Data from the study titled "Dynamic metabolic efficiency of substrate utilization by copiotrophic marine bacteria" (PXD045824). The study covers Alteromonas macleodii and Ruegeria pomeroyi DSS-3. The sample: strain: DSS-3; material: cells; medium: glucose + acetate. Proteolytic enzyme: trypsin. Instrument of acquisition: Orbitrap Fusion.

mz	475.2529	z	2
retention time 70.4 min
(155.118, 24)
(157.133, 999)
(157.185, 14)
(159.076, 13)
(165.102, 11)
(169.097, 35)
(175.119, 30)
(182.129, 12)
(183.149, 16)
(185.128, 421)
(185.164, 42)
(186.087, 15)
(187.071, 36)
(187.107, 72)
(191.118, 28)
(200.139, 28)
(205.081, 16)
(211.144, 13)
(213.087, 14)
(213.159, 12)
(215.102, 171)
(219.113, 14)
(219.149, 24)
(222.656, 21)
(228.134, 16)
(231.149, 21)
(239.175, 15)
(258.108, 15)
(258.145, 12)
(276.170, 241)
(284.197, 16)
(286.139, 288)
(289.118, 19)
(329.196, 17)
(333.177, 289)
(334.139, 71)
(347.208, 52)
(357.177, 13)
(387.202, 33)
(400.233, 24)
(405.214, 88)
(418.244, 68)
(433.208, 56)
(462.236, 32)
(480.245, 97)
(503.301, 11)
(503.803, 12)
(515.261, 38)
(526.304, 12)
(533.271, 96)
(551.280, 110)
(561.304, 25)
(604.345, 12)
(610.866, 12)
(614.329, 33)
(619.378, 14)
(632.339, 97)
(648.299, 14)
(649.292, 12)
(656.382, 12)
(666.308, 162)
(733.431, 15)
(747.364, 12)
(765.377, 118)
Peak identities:
| m/z | ion |
|---|---|
| 157.133 | a2 |
| 185.128 | b2 |
| 333.177 | y3 |
| 286.139 | int VDA |
| 276.170 | int FK |
| 215.102 | int VD |
| 666.308 | y6 |
| 765.377 | y7 |
| 551.280 | y5 |
| 480.245 | y4 |
| 533.271 | y5-H2O |
| 187.107 | int VD-CO |
| 334.139 | int DAF |
| 418.244 | int AFKA |
| 433.208 | int VDAF |
| 347.208 | int AFK |
| 185.164 | int IV-CO |
| 187.071 | y2-H2O |
| 462.236 | y4-H2O |
| 200.139 | int KA |
| 191.118 | int AF-CO |
| 284.197 | b3 |
| 205.081 | y2 |
| 219.113 | int AF |
| 648.299 | y6-H2O |
| 747.364 | y7-H2O |
| 213.159 | int IV |
Possible identities:
#1 AIVDAFKAD	99%
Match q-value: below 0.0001
Measured neutral mass: 948.491 Da